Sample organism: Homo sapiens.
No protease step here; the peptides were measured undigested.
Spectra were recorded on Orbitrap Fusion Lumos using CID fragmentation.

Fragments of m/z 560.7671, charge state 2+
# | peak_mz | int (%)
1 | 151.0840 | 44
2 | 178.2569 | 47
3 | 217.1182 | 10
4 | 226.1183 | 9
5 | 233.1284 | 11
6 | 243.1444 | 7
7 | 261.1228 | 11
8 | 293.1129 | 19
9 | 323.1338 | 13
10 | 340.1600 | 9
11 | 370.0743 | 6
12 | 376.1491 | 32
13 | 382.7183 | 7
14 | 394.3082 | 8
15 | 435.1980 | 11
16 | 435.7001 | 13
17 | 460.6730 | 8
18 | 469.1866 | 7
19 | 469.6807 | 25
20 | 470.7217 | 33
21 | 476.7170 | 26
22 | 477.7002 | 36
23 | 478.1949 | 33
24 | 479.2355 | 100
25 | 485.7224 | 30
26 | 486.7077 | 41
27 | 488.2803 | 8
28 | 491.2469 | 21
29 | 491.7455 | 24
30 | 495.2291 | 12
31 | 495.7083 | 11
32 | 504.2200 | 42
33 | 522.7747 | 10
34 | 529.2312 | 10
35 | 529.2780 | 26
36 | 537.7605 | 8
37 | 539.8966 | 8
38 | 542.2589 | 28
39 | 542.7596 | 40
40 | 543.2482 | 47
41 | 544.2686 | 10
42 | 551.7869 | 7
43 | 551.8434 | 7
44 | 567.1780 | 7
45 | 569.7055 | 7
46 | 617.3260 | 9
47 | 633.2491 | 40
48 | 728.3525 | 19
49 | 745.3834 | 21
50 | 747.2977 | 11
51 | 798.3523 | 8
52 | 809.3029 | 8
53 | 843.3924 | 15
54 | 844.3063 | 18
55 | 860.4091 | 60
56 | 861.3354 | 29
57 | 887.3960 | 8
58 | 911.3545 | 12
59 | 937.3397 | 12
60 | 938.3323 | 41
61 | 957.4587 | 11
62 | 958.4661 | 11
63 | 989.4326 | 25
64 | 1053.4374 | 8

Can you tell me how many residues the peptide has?
9 residues long.

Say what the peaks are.
488.28 (y_4); 617.33 (y_5); 745.38 (y_6); 860.41 (y_7); 957.46 (y_8); 479.24 (y_8^2); 261.12 (b_2); 376.15 (b_3); 633.25 (b_5); 747.30 (b_6); 861.34 (b_7); 989.43 (b_8); 728.35 (y_6-17); 843.39 (y_7-17); 470.72 (y_8-17^2); 844.31 (b_7-17); 486.71 (b_8-17^2); 233.13 (a_2); 958.47 (y_8 M+1)

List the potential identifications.
YPDQENNKL
Estimated confidence: 99%

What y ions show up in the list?
y4, y5, y6, y7 and y8.

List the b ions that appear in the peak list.
b2, b3, b5, b6, b7 and b8.

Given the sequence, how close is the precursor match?
The expected m/z is 560.7671, making the error 0.0 ppm.

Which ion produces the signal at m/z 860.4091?
The m/z 860.4091 peak is y_7, meaning the last 7 residues (DQENNKL), charge 1+.